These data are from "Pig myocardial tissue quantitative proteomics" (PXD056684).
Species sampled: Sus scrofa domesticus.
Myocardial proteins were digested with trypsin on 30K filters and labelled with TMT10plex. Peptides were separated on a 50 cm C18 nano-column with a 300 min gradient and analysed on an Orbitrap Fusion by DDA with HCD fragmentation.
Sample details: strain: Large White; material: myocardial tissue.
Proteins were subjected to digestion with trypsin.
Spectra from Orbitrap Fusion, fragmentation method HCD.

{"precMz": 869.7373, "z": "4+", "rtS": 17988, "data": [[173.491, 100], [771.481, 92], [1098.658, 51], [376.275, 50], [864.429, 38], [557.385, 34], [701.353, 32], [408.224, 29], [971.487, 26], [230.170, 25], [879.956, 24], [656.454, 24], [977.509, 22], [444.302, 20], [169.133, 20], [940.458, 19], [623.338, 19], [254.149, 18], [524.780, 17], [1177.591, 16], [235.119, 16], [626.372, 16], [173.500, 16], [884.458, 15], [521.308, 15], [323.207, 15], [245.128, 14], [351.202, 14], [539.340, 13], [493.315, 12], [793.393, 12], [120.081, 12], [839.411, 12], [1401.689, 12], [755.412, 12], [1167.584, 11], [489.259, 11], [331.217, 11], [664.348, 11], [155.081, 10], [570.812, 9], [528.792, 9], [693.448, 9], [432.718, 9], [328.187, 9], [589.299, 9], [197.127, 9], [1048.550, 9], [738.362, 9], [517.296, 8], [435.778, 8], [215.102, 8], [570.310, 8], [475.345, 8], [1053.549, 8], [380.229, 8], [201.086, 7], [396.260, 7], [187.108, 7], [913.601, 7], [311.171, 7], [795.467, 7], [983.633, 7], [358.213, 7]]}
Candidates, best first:
* [+229.1629]-TIIVDVLDVPGPVGIPFLPHNLTTDSC[+57.0215]K[+229.1629] (prob. 0.99)
Modified residues: a TMT 6/10/11-plex tag on the N-terminus, carbamidomethylation on C27 and a TMT 6/10/11-plex tag on K28
Formula: C153[13C]8H261N35[15N]2O45S
Bonds covered: 16 of 27
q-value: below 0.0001
Measured neutral mass: 3474.920 Da
Order not fixed by the main ion series: V6-L7, V9-I15, P16-L18, P19-H20, S26-C27
Ions assigned: 120.081 imm(F), 230.170 intact tag, 254.149 int. VPG, 311.171 int. GPVG, 328.187 int. IVD, 331.217 b1, 351.202 int. VPGP, 358.213 int. IPF, 376.275 y1, 408.224 int. PGPVG, 444.302 b2, 521.308 int. PGPVGI, 557.385 b3, 623.338 y3, 656.454 b4, 701.353 y10++, 738.362 y4, 771.481 b5, 839.411 y5, 879.956 y13++, 940.458 y6, 983.633 b7, 1053.549 y7, 1098.658 b8, 1167.584 y8, 1401.689 y10